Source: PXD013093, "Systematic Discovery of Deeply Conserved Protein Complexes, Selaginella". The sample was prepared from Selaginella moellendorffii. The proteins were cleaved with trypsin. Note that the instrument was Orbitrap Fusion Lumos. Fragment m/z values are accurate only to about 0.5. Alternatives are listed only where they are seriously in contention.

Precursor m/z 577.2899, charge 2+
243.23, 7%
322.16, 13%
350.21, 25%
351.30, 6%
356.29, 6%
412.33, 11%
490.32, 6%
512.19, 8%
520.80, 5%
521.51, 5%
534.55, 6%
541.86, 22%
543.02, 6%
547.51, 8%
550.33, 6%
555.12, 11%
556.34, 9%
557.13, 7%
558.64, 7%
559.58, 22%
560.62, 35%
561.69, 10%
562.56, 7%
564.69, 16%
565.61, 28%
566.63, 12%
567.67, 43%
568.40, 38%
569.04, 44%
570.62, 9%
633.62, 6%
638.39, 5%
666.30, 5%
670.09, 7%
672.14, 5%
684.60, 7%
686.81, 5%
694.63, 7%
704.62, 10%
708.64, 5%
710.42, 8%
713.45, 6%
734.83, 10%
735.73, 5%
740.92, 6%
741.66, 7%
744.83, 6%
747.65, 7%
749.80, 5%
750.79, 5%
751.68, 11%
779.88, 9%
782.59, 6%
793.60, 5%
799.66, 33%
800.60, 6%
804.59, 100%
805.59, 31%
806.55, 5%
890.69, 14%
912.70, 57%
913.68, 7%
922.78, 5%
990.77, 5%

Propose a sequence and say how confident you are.
YWGGMVVVDK (99%)

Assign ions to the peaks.
a2+ = 322.16 | b2+ = 350.21 | b2+ isotope = 351.30 | y5+ = 559.58 | p-H2O++ = 568.40 | y7+ = 747.65 | b7+ = 793.60 | y8+ = 804.59 | y8+ isotope = 805.59 | y9+ = 990.77

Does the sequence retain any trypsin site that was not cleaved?
The peptide contains none.

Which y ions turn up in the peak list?
y5, y7, y8 and y9.